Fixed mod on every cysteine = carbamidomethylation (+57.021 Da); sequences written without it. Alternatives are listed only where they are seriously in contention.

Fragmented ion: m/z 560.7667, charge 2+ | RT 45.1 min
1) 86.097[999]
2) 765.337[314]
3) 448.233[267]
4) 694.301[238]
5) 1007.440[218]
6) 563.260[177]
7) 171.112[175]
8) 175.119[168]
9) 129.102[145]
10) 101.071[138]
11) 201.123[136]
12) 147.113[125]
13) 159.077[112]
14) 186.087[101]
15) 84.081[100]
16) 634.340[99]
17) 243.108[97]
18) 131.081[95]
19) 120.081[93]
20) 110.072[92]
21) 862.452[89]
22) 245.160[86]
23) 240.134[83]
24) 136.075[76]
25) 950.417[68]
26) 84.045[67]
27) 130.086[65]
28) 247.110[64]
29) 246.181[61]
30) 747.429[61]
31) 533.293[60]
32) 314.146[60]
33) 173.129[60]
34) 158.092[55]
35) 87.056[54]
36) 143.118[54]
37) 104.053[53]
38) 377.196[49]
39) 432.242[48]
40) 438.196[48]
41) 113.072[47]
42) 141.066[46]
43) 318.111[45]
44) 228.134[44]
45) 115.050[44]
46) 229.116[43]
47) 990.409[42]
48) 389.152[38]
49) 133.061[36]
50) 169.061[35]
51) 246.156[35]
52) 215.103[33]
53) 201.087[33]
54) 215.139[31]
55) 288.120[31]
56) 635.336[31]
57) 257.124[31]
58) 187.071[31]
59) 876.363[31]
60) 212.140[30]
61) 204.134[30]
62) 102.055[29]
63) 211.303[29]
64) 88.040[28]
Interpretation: IGGQAMDAMAR
Assignment confidence: secure
Modified residues: none
Monoisotopic mass: 1119.5165 Da
Share of listed intensity explained: 65%
Backbone bonds with an ion: 10 of 10
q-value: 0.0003
Order not shown by the fragments: none
Fragment matches:
immonium Q-NH3 84.045
immonium L/I 86.097
GG-CO internal 87.056
immonium D 88.040
immonium Q 101.071
immonium M 104.053
GG internal 115.050
a2+ 143.118
y1-NH3+ 158.092
DA-CO internal 159.077
b2+ 171.112
y1+ 175.119
GQ internal 186.087
DA internal 187.071
b3+ 228.134
GGQ internal 243.108
y2+ 246.156
GQA internal 257.124
GGQA internal 314.146
AMD internal 318.111
y3+ 377.196
AMDA internal 389.152
y8-H2O++ 438.196
y4+ 448.233
y5+ 563.260
y6+ 694.301
y7+ 765.337
y8-NH3+ 876.363
y9+ 950.417
y10-NH3+ 990.409
y10+ 1007.440

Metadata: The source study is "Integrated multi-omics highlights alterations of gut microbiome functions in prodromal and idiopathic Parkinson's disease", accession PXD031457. Recorded for this sample: organism: human gut metagenome; material: feces. Digestion was done with trypsin. The peptides were measured on Q Exactive HF.